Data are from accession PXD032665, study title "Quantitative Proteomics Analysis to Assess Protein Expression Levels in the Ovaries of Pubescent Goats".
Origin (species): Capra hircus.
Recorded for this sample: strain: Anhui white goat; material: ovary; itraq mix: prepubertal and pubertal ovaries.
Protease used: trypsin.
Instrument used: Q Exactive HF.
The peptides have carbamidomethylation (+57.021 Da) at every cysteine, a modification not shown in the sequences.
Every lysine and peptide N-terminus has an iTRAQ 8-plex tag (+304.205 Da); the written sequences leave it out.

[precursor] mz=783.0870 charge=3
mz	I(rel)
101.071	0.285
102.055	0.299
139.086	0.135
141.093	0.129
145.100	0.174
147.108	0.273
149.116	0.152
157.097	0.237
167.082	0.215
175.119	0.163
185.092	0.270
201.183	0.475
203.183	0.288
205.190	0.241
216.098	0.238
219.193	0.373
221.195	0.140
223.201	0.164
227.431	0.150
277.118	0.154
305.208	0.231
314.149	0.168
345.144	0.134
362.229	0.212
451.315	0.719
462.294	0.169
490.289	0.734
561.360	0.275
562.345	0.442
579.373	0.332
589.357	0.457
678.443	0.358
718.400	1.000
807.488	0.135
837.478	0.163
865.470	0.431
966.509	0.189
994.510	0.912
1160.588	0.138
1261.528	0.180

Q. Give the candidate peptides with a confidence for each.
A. GQVEFEPSFSQEVQK
Probability: 99%

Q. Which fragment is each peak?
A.
101.071,imm. Q
102.055,imm. E
157.097,int. PS-CO
167.082,int. PS-H2O
185.092,int. PS
216.098,int. SQ
277.118,int. EF
362.229,b(1)
451.315,y(1)
462.294,a(2)
490.289,b(2)
561.360,a(3)
562.345,y(2)-NH3
579.373,y(2)
589.357,b(3)
678.443,y(3)
718.400,b(4)
807.488,y(4)
837.478,a(5)
865.470,b(5)
966.509,a(6)
994.510,b(6)
1160.588,b(8)-H2O

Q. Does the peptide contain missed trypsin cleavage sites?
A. Zero.

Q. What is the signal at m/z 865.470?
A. m/z 865.470: b(5), the first 5 residues (GQVEF), charge 1+.